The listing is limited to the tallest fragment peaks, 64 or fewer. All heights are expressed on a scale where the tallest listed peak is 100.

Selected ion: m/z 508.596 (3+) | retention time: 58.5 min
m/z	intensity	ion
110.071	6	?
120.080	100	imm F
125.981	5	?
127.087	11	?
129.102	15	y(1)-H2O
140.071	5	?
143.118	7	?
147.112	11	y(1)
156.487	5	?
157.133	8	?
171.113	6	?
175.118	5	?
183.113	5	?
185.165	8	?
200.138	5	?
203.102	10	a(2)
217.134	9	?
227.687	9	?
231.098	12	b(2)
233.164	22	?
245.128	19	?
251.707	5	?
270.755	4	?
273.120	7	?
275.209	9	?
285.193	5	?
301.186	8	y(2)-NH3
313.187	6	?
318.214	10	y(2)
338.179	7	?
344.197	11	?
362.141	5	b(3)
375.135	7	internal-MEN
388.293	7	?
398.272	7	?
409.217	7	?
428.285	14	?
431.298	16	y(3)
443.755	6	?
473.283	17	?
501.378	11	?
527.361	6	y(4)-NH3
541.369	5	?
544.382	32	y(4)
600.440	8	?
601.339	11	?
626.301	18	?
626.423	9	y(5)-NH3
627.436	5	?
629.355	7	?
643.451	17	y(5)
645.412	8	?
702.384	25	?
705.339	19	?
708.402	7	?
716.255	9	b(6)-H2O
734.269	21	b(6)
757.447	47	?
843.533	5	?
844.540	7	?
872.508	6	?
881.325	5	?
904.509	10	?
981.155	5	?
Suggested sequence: TEMENEFVLIK[Carbamyl]K (fairly confident, 90%)
Elemental formula: C67H110N16O22S
Theoretical neutral mass: 1522.7701 Da
Explained intensity: 39%
Protein: Keratin, type II cytoskeletal 8 (KRT8, P05787)
Taxon: Homo sapiens
Precursor neutral mass: 1522.766 Da
Residues whose order the peaks leave open: T1-E2, E4-E6

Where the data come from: Sample organism: Homo sapiens. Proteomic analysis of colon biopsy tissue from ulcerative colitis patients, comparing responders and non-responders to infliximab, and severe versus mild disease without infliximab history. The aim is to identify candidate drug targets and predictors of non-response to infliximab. Sample conditions: material: colon biopsy tissue; clinical group: severe ulcerative colitis; treatment: none (no infliximab history). Digest: trypsin. Fragment spectra were generated by HCD and measured on Orbitrap Exploris 480.